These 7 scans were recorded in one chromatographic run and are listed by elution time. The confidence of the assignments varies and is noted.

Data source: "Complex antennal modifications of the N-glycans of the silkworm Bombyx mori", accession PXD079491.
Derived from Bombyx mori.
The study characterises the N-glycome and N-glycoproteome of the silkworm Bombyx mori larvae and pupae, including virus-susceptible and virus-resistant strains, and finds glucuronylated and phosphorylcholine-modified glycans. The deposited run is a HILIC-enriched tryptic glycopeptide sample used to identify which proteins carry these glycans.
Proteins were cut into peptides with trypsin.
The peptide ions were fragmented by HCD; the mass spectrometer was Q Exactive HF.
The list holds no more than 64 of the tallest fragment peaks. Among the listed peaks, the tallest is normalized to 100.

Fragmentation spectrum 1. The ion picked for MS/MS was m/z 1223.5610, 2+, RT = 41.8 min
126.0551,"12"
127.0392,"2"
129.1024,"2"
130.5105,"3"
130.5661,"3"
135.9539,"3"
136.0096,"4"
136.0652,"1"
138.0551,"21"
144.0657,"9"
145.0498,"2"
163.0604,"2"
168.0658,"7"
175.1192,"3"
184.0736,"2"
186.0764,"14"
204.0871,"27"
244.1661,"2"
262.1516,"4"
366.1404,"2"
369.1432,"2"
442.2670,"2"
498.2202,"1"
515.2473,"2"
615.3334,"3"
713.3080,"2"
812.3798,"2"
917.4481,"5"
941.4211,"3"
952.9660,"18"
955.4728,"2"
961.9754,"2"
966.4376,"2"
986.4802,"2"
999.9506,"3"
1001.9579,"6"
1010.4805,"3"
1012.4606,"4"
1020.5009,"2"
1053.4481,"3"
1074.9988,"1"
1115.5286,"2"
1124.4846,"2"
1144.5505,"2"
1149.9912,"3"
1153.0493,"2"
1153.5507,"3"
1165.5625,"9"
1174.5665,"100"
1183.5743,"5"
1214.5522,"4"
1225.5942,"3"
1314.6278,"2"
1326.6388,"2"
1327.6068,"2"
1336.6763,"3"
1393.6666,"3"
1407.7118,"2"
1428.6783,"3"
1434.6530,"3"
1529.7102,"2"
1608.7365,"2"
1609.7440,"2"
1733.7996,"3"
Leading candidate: AKEDAPAEEAPAAAAPAGDRQS(ph)SR, probability 85%; else AKEDAPAEEAPAAAAPAGDRQSS(ph)R, probability 10%
Localization is not certain.
Modified residues: phosphorylation on S22
Cleavages seen: 10 of 23
Neutral mass: 2445.107 Da
Matched peaks, taking the likeliest candidate:
175.1192,y1
262.1516,y2
498.2202,b5-NH3
515.2473,b5
615.3334,y5-H3PO4
713.3080,y5
812.3798,b8
917.4481,y19-H3PO4 2+
941.4211,b9
952.9660,y20-H3PO4 2+
955.4728,y9-H3PO4
966.4376,y19 2+
1001.9579,y20 2+
1010.4805,y21-H3PO4 2+
1012.4606,b10
1053.4481,y9
1074.9988,y22-H3PO4 2+
1124.4846,y10
1174.5665,precursor-H3PO4 2+
1214.5522,precursor-H2O 2+
1336.6763,y14-H3PO4
1393.6666,b15
1407.7118,y15-H3PO4
1434.6530,y14
1733.7996,b19

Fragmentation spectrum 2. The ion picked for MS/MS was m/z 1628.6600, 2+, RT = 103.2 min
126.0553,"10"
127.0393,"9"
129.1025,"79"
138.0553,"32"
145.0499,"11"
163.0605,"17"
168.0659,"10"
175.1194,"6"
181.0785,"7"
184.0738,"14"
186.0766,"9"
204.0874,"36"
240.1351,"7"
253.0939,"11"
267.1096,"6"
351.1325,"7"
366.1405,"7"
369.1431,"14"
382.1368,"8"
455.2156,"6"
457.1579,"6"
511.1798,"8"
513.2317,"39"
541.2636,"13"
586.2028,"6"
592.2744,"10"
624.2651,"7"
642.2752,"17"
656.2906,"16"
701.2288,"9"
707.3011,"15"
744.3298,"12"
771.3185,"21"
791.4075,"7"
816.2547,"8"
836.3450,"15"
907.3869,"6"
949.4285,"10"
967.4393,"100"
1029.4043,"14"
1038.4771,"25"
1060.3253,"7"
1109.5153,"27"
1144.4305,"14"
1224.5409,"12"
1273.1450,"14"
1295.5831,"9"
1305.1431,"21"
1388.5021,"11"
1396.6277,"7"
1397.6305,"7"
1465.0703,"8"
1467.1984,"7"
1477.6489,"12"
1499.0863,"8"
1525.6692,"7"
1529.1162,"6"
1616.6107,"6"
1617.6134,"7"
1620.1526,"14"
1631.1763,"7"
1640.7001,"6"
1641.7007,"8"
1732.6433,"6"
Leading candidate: unidentified
Neutral mass: 3255.305 Da

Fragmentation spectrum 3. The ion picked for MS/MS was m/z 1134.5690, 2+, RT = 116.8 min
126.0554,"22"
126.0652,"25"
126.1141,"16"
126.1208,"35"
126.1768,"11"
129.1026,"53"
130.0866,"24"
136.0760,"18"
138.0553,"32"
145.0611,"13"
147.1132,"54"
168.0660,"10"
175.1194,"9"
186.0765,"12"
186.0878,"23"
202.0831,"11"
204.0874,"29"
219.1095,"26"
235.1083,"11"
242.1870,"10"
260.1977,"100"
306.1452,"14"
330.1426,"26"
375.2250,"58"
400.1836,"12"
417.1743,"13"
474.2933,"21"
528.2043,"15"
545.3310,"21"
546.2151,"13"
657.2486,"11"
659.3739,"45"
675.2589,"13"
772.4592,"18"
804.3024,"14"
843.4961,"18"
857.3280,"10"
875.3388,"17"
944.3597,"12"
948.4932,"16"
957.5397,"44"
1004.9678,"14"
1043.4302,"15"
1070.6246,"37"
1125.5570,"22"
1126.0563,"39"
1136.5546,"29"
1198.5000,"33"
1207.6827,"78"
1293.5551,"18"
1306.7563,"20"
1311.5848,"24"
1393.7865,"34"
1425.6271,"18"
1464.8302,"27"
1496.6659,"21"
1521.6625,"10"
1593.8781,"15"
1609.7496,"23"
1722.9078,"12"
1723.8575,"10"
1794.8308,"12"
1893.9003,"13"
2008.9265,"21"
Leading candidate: SGGQSEEEASVHLNAINAVDLK, probability 99%
Modified residues: none
Cleavages seen: 20 of 21
Neutral mass: 2267.123 Da
Cleavage: one end was not made by the enzyme
Matched peaks:
129.1026,y1-H2O
130.0866,y1-NH3
145.0611,b2
147.1132,y1
186.0878,internal-GQ
202.0831,b3
242.1870,y2-H2O
260.1977,y2
330.1426,b4
375.2250,y3
400.1836,internal-NAVD
417.1743,b5
474.2933,y4
528.2043,b6-H2O
545.3310,y5
546.2151,b6
657.2486,b7-H2O
659.3739,y6
675.2589,b7
772.4592,y7
804.3024,b8
843.4961,y8
857.3280,b9-H2O
875.3388,b9
944.3597,b10-H2O
957.5397,y9
1004.9678,b20 2+
1043.4302,b11-H2O
1070.6246,y10
1125.5570,precursor-H2O 2+
1126.0563,precursor-NH3 2+
1198.5000,b12
1207.6827,y11
1306.7563,y12
1311.5848,b13
1393.7865,y13
1425.6271,b14
1464.8302,y14
1496.6659,b15
1593.8781,y15
1609.7496,b16
1722.9078,y16
1794.8308,b18
1893.9003,b19
2008.9265,b20

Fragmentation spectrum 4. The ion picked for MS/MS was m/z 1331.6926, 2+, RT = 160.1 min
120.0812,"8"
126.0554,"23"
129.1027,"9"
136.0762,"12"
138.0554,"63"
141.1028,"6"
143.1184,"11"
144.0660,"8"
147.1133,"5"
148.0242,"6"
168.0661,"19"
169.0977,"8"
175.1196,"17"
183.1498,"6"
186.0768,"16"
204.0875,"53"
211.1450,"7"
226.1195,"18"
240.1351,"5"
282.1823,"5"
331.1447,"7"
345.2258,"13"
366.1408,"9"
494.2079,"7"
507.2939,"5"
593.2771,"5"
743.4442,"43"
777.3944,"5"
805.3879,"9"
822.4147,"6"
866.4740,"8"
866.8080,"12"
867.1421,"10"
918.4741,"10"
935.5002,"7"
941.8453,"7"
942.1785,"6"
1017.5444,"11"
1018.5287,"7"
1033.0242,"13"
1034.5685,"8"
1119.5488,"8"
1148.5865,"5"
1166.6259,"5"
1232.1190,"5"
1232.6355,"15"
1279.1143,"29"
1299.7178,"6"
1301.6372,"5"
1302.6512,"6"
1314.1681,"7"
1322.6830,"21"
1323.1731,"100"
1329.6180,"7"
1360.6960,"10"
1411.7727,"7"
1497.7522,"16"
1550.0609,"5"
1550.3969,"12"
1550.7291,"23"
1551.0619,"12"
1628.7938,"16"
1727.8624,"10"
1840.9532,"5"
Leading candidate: QAGLIDSHLVMHQLTC(cam)N(deam)GVLEGIR, probability 98%
Modified residues: carbamidomethylation on C16 and deamidation on N17
Cleavages seen: 11 of 23
Neutral mass: 2661.371 Da
Matched peaks:
175.1196,y1
345.2258,y3
743.4442,y7
805.3879,b8-NH3
822.4147,b8
918.4741,b9-NH3
935.5002,b9
1017.5444,b10-NH3
1033.0242,y18 2+
1034.5685,b10
1119.5488,y10
1148.5865,b11-NH3
1232.6355,y11
1322.6830,precursor-H2O 2+
1323.1731,precursor-NH3 2+
1360.6960,y12
1497.7522,y13
1628.7938,y14
1727.8624,y15
1840.9532,y16

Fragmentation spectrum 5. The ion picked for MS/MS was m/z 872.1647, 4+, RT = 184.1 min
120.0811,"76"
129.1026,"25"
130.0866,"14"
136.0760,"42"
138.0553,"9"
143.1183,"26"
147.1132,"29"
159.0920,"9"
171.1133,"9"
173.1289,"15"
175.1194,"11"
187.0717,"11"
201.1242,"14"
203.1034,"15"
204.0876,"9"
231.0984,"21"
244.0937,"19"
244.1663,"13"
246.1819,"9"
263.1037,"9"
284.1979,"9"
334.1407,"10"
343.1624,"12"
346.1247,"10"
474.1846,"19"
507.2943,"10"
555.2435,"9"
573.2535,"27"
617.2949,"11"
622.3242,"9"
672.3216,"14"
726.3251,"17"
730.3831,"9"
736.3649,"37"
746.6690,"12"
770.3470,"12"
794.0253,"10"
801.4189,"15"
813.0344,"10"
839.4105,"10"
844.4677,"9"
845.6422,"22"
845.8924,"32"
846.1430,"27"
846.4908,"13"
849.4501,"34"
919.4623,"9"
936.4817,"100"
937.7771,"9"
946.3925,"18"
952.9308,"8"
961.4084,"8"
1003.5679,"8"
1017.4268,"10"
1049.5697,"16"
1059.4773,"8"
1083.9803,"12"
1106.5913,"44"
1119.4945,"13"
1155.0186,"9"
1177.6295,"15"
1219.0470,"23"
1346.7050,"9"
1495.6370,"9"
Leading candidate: TEDQVVSSDFIGDSHSSIFDAAAGISLNDNFVK, probability 99%
Modified residues: none
Cleavages seen: 19 of 32
Neutral mass: 3484.630 Da
Cleavage: one end was not made by the enzyme
Matched peaks:
120.0811,imm. F
129.1026,y1-H2O
130.0866,y1-NH3
143.1183,internal-IG-CO
147.1132,y1
171.1133,internal-IG
173.1289,internal-SI-CO
187.0717,internal-DA
201.1242,internal-SI
203.1034,a2
231.0984,b2
244.0937,internal-DQ
246.1819,y2
263.1037,internal-DF
334.1407,internal-FDA
343.1624,internal-DQV
346.1247,b3
474.1846,b4
507.2943,y4
555.2435,b5-H2O
573.2535,b5
622.3242,y5
672.3216,b6
736.3649,y6
849.4501,y7
919.4623,y8-NH3
936.4817,y8
952.9308,b18 2+
961.4084,b9
1049.5697,y9
1083.9803,b20 2+
1106.5913,y10
1119.4945,b21 2+
1155.0186,b22 2+
1177.6295,y11
1219.0470,b24 2+

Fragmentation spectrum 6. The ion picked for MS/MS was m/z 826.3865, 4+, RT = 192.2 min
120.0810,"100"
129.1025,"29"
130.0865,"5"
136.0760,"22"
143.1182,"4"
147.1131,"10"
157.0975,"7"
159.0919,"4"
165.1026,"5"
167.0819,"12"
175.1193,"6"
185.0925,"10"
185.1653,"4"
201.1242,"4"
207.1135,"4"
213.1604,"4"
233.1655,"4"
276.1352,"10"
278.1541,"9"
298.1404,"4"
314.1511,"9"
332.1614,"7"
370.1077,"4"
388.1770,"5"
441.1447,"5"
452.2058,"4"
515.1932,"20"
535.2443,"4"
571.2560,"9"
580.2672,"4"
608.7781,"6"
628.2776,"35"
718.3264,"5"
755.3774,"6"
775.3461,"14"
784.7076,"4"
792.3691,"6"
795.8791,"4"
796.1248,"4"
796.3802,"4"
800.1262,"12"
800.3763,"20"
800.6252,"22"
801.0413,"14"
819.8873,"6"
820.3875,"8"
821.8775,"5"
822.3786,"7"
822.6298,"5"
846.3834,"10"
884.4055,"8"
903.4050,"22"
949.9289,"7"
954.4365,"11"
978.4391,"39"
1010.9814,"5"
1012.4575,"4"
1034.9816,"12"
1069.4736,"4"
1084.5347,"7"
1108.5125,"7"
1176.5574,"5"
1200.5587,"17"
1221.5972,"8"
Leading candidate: (cam)-C(cam)PEALFQPSFLGMESC(cam)GIHETVYNSIMK, probability 70%
Neutral mass: 3301.517 Da
Matched peaks:
120.0810,imm. F
129.1025,y1-H2O
130.0865,y1-NH3
136.0760,imm. Y
147.1131,y1
157.0975,internal-PS-CO
167.0819,internal-PS-H2O
185.0925,internal-PS
201.1242,internal-TV
276.1352,internal-FQ
278.1541,y2
298.1404,internal-PEA
314.1511,internal-PSF-H2O
332.1614,internal-PSF
515.1932,b4
628.2776,b5
755.3774,y6
775.3461,b6
819.8873,y14 2+
820.3875,y14 2+ isotope
821.8775,precursor-H2O 4+
884.4055,y15 2+
903.4050,b7
949.9289,y16 2+
978.4391,y17 2+
1034.9816,y18 2+
1069.4736,b9-H2O
1084.5347,y9
1108.5125,y19 2+
1200.5587,y21 2+
1221.5972,y10

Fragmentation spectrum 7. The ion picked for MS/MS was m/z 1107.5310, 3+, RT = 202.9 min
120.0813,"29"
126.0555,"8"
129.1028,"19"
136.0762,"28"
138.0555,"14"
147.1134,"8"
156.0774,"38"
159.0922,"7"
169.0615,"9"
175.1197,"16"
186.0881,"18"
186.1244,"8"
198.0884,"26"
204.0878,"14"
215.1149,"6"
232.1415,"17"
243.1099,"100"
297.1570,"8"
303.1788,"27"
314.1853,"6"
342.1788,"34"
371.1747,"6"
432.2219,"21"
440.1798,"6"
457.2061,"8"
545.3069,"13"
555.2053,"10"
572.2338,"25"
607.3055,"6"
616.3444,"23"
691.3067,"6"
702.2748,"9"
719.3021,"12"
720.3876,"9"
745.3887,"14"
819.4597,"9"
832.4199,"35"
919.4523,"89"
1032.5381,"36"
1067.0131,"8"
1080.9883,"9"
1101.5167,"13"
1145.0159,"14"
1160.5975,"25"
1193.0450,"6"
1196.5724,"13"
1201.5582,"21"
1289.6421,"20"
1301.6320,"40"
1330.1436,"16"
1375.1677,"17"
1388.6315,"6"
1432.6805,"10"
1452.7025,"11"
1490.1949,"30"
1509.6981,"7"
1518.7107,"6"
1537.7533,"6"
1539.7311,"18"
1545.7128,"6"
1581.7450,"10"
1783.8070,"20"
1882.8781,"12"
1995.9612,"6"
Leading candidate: unknown
Neutral mass: 3319.571 Da